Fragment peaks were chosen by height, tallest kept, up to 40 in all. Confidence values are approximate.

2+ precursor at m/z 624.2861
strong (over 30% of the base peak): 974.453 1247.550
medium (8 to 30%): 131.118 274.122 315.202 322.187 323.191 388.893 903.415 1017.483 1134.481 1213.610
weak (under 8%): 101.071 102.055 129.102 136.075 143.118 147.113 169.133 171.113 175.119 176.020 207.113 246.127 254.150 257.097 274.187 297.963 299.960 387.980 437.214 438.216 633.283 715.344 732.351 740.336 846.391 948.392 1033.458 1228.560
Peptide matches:
- LC[+57.0215]AGNVDEDVR 99%
Theoretical neutral mass: 1246.5612 Da
Matched intensity: 30%
Bonds covered: 8 of 10
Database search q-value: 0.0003
Observed mass: 1246.558 Da
Order not fixed by the main ion series: D7-D9
Peak identities:
102.055 → E immonium
175.119 → y1
246.127 → a2
274.122 → b2
274.187 → y2
633.283 → y5
732.351 → y6
846.391 → y7
903.415 → y8
974.453 → y9
1134.481 → y10

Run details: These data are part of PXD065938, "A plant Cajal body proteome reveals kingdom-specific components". The sample material stems from Nicotiana benthamiana. Experimental condition: material: leaf nuclear fractions and isolated Cajal bodies; extract: fluorescence-activated sorted nuclei and particles, crosslink reversed; method: label-free, Orbitrap Exploris 480, top20 HCD; pooled peak list. Proteolysis: trypsin. Multiply charged fragments may be listed at their singly charged m/z, since the data were charge-deconvoluted.